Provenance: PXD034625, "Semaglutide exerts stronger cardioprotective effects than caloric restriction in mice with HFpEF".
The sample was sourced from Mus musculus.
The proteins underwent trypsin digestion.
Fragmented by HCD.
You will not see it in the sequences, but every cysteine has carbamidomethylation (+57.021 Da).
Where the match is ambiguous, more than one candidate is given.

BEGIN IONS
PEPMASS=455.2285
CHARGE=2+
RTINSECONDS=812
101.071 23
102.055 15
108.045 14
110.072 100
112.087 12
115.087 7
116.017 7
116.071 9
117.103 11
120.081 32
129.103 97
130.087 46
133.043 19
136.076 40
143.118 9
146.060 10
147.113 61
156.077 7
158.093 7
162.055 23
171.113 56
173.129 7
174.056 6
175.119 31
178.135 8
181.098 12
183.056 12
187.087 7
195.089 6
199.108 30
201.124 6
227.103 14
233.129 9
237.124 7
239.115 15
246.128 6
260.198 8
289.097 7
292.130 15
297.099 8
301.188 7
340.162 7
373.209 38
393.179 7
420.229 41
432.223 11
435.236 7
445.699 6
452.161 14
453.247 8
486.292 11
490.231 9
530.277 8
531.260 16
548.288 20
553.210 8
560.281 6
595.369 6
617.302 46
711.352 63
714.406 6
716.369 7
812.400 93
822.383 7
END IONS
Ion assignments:
ion	m/z
y1	147.113
y2	260.198
y3	420.229
y4	548.288
y5	711.352
y6	812.400
b2	199.108
b4	490.231
y1-H2O	129.103
y1-NH3	130.087
y4-H2O	530.277
y4-NH3	531.260
b2-H2O	181.098
a2	171.113
TYQ internal	393.179
YQC internal	452.161
TYQC internal	553.210
Imm-Q	101.071
Imm-C(cam)	133.043
Imm-Y	136.076
ID: PTYQCLK
Probability correct: 99%
Close rivals: none in contention
Mods: only the fixed ones; Mass error: -0.2 ppm; Explained intensity: 53%; Cleavages seen: 6 of 6; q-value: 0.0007; Organism: Mus musculus; Cleavage: one end was not made by the enzyme